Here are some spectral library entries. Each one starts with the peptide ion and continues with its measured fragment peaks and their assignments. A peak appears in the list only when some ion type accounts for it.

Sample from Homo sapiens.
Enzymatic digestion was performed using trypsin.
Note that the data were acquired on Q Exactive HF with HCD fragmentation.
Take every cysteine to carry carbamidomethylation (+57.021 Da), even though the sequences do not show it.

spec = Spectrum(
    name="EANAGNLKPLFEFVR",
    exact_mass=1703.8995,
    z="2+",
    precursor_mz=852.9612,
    mz=np.array([120.081,175.119,297.119,315.129,439.230,540.204,652.307,653.287,697.374,752.914,788.444,843.955,907.505,1035.607,1148.686,1319.746]),
    int=np.array([0.343,0.410,0.126,0.086,0.197,0.078,0.083,0.068,0.079,0.088,0.064,0.225,1.000,0.273,0.091,0.177]),
    ann=["imm. F","y1","b3-H2O","b3","b9-H2O^2","b6-NH3","b7-H2O","b7-NH3","y5","y13^2","y14^2","prec-H2O^2","y7","y8","y9","y11"]
)
Posterior probability: 0.99

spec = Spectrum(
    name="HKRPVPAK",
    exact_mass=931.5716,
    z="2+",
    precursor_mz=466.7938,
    mz=np.array([70.066,72.081,84.081,101.108,110.072,129.102,130.086,147.113,218.151,315.203,358.222,393.740,457.791,458.285,590.391,618.386,667.426,758.480,786.472,795.518]),
    int=np.array([0.124,0.265,0.533,0.057,0.327,1.000,0.398,0.659,0.058,0.197,0.110,0.137,0.101,0.093,0.075,0.176,0.099,0.061,0.105,0.101]),
    ann=["imm. P","imm. V","imm. K-NH3","imm. K","imm. H","y1-H2O","y1-NH3","y1","y2","y3","b6^2","b7^2","prec-H2O^2","prec-NH3^2","a5","b5","y6","a7","b7","y7"]
)
Posterior probability: 0.95

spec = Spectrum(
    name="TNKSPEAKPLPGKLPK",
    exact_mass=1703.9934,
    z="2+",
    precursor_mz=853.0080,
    mz=np.array([129.102,130.086,147.113,216.098,226.155,244.166,283.177,344.193,357.250,396.261,413.212,426.234,431.225,637.895,639.420,681.411,722.418,728.364,731.424,745.457,745.958,844.490,849.559,856.451,977.652,1048.697,1066.592,1274.785,1348.749,1361.810,1443.846,1444.828,1461.850]),
    int=np.array([0.806,0.081,0.203,0.148,0.149,1.000,0.078,0.295,0.152,0.114,0.141,0.097,0.624,0.106,0.288,0.151,0.075,0.113,0.297,0.198,0.201,0.176,0.484,0.246,0.116,0.144,0.159,0.968,0.123,0.377,0.145,0.136,0.478]),
    ann=["y1-H2O","y1-NH3","y1","b2","y2-H2O","y2","internal PGK","b3","y3","internal LPGK","b4-H2O","internal PEAK","b4","y12^2","y6","y13^2","b14-H2O^2","b7","b14^2","y14^2","y14^2 iso1","prec-NH3^2","y8","b8","y9","y10","b10","y12","b13","y13","b14-H2O","b14-NH3","b14"]
)
Posterior probability: 0.99

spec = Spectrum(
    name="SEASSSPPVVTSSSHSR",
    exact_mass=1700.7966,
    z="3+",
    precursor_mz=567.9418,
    mz=np.array([175.119,189.087,217.082,270.109,288.119,528.779,577.302,660.307,761.355,860.423,1056.544,1153.600]),
    int=np.array([0.195,0.442,0.521,0.057,0.107,0.114,1.000,0.136,0.309,0.232,0.342,0.168]),
    ann=["y1","a2","b2","b3-H2O","b3","y10^2","y11^2","y6","y7","y8","y10","y11"]
)
Posterior probability: 0.99